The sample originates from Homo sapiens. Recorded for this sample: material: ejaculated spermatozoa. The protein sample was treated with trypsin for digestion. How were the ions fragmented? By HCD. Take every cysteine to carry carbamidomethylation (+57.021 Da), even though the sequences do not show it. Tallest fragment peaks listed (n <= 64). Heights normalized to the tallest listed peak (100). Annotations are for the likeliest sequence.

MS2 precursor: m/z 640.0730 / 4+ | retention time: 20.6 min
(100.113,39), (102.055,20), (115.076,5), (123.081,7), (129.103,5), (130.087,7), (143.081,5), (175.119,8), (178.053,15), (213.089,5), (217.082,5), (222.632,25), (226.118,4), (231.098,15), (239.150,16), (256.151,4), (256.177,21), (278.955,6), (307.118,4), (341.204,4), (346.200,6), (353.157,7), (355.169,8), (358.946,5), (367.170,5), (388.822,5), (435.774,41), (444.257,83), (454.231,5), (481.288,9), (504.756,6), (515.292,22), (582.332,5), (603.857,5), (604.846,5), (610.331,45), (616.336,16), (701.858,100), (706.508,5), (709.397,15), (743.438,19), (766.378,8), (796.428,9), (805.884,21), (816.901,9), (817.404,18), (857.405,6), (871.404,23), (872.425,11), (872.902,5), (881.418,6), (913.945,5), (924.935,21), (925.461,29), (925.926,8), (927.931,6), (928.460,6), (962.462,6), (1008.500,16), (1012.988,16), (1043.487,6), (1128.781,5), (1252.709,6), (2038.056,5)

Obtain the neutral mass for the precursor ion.
2556.263 Da, found by subtracting 1.00728 from the m/z and multiplying the difference by 4.

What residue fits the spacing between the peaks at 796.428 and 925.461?
Delta = 129.033; match: glutamate (E) (residue mass 129.043).

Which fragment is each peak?
175.119: y1, 444.257: y4, 222.632: y4++, 515.292: y5, 616.336: y6, 701.858: y13++, 766.378: y14++, 816.901: y15++, 881.418: y16++, 924.935: y17++, 256.177: b2, 481.288: b4, 610.331: b5, 709.397: b6, 796.428: b7, 925.461: b8, 805.884: b14++, 871.404: b15++, 872.425: y16-H2O++, 872.902: y16-NH3++, 239.150: b2-NH3, 346.200: b6-H2O++, 454.231: b8-H2O++, 1008.500: b9-H2O, 504.756: b9-H2O++, 962.462: b17-H2O++, 1012.988: b18-H2O++, 582.332: a5, 213.089: int ET-H2O, 217.082: int SE, 226.118: int PQ, 231.098: int ET, 102.055: imm. E, 817.404: y15++ isotope

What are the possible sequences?
VRPQEVSETEPSRDMLSTAPTAR, 0.99